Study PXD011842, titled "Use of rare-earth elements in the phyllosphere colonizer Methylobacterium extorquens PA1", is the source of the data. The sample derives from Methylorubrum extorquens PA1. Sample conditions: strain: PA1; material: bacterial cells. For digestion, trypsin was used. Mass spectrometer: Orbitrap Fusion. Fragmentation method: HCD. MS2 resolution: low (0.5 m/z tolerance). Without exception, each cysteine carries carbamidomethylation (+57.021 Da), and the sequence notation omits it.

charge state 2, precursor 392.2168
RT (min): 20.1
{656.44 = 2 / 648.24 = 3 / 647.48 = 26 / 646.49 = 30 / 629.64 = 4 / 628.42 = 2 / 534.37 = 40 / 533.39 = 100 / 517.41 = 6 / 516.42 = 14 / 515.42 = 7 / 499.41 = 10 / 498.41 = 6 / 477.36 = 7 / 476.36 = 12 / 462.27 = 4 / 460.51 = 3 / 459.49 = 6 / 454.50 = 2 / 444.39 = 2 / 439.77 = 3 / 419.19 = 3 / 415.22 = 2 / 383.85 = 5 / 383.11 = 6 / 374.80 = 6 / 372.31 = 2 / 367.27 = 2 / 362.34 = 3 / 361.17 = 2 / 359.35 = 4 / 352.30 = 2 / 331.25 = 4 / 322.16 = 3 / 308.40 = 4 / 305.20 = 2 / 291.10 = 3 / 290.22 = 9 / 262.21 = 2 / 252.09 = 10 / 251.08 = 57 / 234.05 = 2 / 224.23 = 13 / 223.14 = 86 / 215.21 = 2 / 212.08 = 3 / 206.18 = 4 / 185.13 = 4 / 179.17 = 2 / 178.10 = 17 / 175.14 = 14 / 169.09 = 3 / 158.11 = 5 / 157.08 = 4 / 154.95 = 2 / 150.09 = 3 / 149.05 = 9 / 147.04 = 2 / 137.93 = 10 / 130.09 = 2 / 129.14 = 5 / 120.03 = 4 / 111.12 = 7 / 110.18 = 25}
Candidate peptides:
  HLGPGFR (very strong, 99%)
Molecular formula: C36H54N12O8; Calculated mass: 782.4188 Da; Error: +0.4 ppm; Matched intensity: 58%; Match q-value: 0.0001; Protein match: Amidinotransferase (gatm, A0A1S1P0T0); Position in protein: 257-263; Species: Methylorubrum extorquens; Stretches of unproven order: P4-G5
Assigned peaks:
{656.44 = 2 unknown / 648.24 = 3 unknown / 647.48 = 26 unknown / 646.49 = 30 y6 / 629.64 = 4 unknown / 628.42 = 2 unknown / 534.37 = 40 y5 iso1 / 533.39 = 100 y5 / 517.41 = 6 y5-NH3 iso1 / 516.42 = 14 y5-NH3 / 515.42 = 7 unknown / 499.41 = 10 unknown / 498.41 = 6 unknown / 477.36 = 7 unknown / 476.36 = 12 y4 / 462.27 = 4 b5 / 460.51 = 3 unknown / 459.49 = 6 unknown / 454.50 = 2 unknown / 444.39 = 2 b5-H2O / 439.77 = 3 unknown / 419.19 = 3 unknown / 415.22 = 2 unknown / 383.85 = 5 unknown / 383.11 = 6 unknown / 374.80 = 6 unknown / 372.31 = 2 unknown / 367.27 = 2 unknown / 362.34 = 3 unknown / 361.17 = 2 unknown / 359.35 = 4 unknown / 352.30 = 2 unknown / 331.25 = 4 unknown / 322.16 = 3 unknown / 308.40 = 4 b3 / 305.20 = 2 unknown / 291.10 = 3 unknown / 290.22 = 9 b3-H2O / 262.21 = 2 unknown / 252.09 = 10 unknown / 251.08 = 57 b2 / 234.05 = 2 unknown / 224.23 = 13 unknown / 223.14 = 86 a2 / 215.21 = 2 unknown / 212.08 = 3 unknown / 206.18 = 4 unknown / 185.13 = 4 unknown / 179.17 = 2 unknown / 178.10 = 17 unknown / 175.14 = 14 y1 / 169.09 = 3 unknown / 158.11 = 5 unknown / 157.08 = 4 unknown / 154.95 = 2 unknown / 150.09 = 3 unknown / 149.05 = 9 unknown / 147.04 = 2 unknown / 137.93 = 10 unknown / 130.09 = 2 unknown / 129.14 = 5 unknown / 120.03 = 4 unknown / 111.12 = 7 unknown / 110.18 = 25 unknown}